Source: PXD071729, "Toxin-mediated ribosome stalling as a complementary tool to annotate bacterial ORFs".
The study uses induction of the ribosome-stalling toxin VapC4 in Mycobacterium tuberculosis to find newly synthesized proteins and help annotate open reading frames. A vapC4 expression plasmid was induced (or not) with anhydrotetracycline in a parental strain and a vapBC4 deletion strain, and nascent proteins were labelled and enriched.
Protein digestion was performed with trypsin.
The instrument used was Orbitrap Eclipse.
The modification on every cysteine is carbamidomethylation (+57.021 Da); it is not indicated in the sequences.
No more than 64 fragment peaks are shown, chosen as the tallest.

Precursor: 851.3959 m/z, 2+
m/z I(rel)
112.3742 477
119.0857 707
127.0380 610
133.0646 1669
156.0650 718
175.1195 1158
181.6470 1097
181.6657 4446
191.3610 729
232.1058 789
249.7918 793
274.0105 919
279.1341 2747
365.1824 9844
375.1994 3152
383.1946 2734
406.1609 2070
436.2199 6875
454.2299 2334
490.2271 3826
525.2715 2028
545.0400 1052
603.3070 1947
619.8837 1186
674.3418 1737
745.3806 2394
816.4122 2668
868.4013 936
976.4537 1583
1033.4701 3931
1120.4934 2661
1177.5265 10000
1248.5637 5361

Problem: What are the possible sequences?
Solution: (pyro)-QAVTAAGSGCAAAIDAER
Certainty: 0.99

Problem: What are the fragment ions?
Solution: 1177.53 -> y(12); 365.18 -> b(4)-H2O; 436.22 -> b(5)-H2O; 1248.56 -> y(13); 1033.47 -> y(10); 490.23 -> y(4); 375.20 -> y(3); 383.19 -> b(4); 816.41 -> y(8); 1120.49 -> y(11); 745.38 -> y(7); 454.23 -> b(5); 525.27 -> b(6); 603.31 -> y(5); 674.34 -> y(6); 976.45 -> y(9); 175.12 -> y(1)

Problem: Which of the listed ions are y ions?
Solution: y1, y3, y4, y5, y6, y7, y8, y9, y10, y11, y12 and y13.